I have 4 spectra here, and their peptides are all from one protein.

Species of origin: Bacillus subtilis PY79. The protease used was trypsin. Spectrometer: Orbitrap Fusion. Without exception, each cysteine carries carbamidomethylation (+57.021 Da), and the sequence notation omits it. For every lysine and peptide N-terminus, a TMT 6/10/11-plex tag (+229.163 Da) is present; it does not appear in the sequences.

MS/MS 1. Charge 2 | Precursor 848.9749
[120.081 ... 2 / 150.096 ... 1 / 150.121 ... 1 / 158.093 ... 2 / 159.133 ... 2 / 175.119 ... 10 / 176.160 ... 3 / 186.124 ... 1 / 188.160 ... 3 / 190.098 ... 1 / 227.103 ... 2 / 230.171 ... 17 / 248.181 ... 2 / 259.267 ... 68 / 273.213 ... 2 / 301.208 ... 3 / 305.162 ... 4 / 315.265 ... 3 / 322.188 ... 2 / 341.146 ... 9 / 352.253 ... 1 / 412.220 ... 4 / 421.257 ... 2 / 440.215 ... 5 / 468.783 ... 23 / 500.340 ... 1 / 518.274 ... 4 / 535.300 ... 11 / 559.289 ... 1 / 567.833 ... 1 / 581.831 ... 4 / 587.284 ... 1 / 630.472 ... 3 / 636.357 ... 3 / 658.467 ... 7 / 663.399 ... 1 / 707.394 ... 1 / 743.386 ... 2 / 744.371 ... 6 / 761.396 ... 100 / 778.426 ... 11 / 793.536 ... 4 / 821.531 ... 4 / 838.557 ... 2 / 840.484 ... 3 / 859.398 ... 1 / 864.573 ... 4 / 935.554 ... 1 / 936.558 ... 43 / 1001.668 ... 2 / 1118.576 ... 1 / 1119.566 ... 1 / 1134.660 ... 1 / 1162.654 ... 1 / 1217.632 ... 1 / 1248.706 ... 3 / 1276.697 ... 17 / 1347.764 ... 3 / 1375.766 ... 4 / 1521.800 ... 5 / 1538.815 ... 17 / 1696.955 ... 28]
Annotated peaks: 120.081 (imm. F), 158.093 (y1-NH3+), 175.119 (y1+), 227.103 (internal PE), 230.171 (tag ion), 273.213 (a1+), 301.208 (b1+), 305.162 (y2-NH3+), 322.188 (y2+), 341.146 (internal PEN), 421.257 (y3+), 440.215 (internal PENV), 518.274 (y4-NH3+), 535.300 (y4+), 581.831 (b6++), 587.284 (internal PENVF), 630.472 (a2+), 636.357 (internal KYD), 658.467 (b2+), 743.386 (y6-H2O+), 744.371 (y6-NH3+), 761.396 (y6+), 793.536 (a3+), 821.531 (b3+), 859.398 (y7-NH3+), 936.558 (b4+), 1134.660 (a6+), 1162.654 (b6+), 1248.706 (a7+), 1276.697 (b7+), 1347.764 (a8+), 1375.766 (b8+), 1696.955 (precursor+)
Call: AKYDPENVFR
ID confidence: 99%
Also possible: none found

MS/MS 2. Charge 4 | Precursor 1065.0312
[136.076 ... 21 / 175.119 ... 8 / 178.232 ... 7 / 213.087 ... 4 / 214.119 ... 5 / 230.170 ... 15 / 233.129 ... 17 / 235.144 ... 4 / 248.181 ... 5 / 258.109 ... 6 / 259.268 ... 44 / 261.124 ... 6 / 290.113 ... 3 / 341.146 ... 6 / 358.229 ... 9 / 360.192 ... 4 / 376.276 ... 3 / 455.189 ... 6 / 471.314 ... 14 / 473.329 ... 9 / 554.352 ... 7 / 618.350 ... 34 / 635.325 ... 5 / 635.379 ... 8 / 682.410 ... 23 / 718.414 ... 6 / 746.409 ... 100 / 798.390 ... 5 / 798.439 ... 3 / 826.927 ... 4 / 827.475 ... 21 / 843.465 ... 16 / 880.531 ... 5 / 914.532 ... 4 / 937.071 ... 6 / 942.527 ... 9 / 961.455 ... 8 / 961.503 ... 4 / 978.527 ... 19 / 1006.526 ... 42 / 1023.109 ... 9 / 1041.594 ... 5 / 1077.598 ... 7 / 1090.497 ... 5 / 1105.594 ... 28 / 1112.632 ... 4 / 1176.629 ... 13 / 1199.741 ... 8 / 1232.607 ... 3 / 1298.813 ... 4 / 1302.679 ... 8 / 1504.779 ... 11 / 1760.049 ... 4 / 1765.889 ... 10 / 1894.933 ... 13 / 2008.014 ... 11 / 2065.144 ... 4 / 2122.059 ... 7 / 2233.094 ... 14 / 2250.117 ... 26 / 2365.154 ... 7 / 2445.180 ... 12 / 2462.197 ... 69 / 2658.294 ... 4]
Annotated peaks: 136.076 (imm. Y), 175.119 (y1+), 213.087 (internal PD), 214.119 (internal VN), 230.170 (tag ion), 233.129 (internal PY-CO), 261.124 (internal PY), 341.146 (internal PDQ), 358.229 (b1+), 360.192 (internal PYV), 455.189 (internal PDQN), 471.314 (b2+), 554.352 (b3-CH4SO+), 618.350 (b3+), 635.325 (y6+), 682.410 (b4-CH4SO+), 718.414 (a4+), 746.409 (b4+), 798.390 (y7+), 843.465 (b5+), 942.527 (b6-CH4SO+), 961.455 (y8+), 978.527 (a6+), 1006.526 (b6+), 1041.594 (b7-CH4SO+), 1077.598 (a7+), 1090.497 (y9+), 1105.594 (b7+), 1112.632 (b8-CH4SO+), 1176.629 (b8+), 1302.679 (b10-H2O+), 1504.779 (y11+), 1765.889 (y13+), 1894.933 (y14+), 2008.014 (b16+), 2122.059 (y16+), 2233.094 (b18-NH3+), 2250.117 (b18+), 2365.154 (y18+), 2445.180 (y19-NH3+), 2462.197 (y19+), 2658.294 (y21-NH3+)
Call: QLM[Oxidation]QPYVAGSYVNVPDQNIENFGKEYYGANFAR
ID confidence: 99%
Also possible: none found

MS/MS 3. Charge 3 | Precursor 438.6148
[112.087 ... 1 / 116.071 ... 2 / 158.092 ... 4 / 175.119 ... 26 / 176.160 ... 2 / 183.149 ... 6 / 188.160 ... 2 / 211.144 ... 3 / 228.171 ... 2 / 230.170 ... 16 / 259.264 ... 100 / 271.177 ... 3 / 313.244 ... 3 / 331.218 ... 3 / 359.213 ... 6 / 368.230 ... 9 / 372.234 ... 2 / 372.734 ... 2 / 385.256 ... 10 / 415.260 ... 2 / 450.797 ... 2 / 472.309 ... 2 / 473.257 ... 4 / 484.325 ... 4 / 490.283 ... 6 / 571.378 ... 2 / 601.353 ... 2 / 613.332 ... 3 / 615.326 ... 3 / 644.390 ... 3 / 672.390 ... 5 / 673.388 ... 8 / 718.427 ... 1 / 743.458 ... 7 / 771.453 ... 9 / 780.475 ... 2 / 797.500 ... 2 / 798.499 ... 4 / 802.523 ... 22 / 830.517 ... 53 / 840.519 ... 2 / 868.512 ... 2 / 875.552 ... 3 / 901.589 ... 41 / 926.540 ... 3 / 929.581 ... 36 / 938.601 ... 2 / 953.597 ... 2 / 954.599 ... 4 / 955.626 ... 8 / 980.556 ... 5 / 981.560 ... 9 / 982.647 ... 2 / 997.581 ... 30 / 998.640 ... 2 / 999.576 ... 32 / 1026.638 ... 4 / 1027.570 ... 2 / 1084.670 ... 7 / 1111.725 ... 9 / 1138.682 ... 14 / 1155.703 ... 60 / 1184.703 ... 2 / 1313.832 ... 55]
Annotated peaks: 112.087 (imm. R-NH3), 158.092 (y1-NH3+), 175.119 (y1+), 230.170 (tag ion), 271.177 (y2-NH3+), 331.218 (a1+), 359.213 (b1+), 368.230 (y3-NH3+), 385.256 (y3+), 473.257 (b2+), 484.325 (y4+), 571.378 (internal NKV), 802.523 (a3+), 830.517 (b3+), 901.589 (a4+), 929.581 (b4+), 938.601 (y6-NH3+), 955.626 (y6+), 998.640 (a5+), 1026.638 (b5+), 1313.832 (precursor+)
Call: ENKVPLR
ID confidence: 99%
Also possible: none found

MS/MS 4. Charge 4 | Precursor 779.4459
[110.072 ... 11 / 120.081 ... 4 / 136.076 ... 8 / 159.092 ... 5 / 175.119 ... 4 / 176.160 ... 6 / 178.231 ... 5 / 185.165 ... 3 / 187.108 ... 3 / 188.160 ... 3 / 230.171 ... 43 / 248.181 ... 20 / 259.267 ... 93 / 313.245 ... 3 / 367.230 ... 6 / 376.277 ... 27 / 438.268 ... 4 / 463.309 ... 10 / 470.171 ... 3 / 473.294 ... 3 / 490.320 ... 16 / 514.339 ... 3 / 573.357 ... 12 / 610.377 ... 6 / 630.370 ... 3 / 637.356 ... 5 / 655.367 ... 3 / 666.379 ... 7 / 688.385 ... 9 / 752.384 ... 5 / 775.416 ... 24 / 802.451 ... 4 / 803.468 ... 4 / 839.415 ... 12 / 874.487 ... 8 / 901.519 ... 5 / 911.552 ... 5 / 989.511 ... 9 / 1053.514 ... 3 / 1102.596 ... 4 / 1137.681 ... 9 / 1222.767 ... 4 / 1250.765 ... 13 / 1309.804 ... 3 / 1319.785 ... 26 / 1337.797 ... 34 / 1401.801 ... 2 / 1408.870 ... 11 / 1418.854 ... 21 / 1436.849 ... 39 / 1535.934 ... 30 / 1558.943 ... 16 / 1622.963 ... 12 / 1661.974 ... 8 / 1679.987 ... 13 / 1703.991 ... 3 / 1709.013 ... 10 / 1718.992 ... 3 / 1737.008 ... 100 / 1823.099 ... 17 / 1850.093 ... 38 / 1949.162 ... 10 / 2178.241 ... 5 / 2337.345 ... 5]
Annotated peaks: 110.072 (imm. H), 187.108 (internal SV), 230.171 (tag ion), 367.230 (b1+), 376.277 (y1+), 438.268 (b2+), 473.294 (y2-NH3+), 490.320 (y2+), 573.357 (y3-CH4SO+), 637.356 (y3+), 666.379 (b4+), 688.385 (y4-CH4SO+), 752.384 (y4+), 775.416 (y5-CH4SO+), 803.468 (b11-NH3++), 839.415 (y5+), 874.487 (y6-CH4SO+), 989.511 (y7-CH4SO+), 1053.514 (y7+), 1102.596 (y8-CH4SO+), 1137.681 (b6+), 1222.767 (a7+), 1250.765 (b7+), 1309.804 (a8+), 1319.785 (b8-H2O+), 1337.797 (b8+), 1418.854 (b9-H2O+), 1535.934 (b10+), 1622.963 (b11+), 1661.974 (b12-H2O+), 1679.987 (b12+), 1709.013 (a13+), 1718.992 (b13-H2O+), 1737.008 (b13+), 1850.093 (b14+), 1949.162 (b15+)
Call: HALDKNLSVVSGGIVIDVSDM[Oxidation]NK
ID confidence: 90%
Also possible: none found

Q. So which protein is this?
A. Uncharacterized FAD-linked oxidoreductase YvdP (yvdP, O06997).

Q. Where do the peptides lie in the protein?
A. ENKVPLR (54-60), HALDKNLSVVSGGIVIDVSDMNK (66-88), QLMQPYVAGSYVNVPDQNIENFGKEYYGANFAR (391-423), AKYDPENVFR (429-438).

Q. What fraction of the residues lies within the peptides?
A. They cover 73 of 447 residues (16%).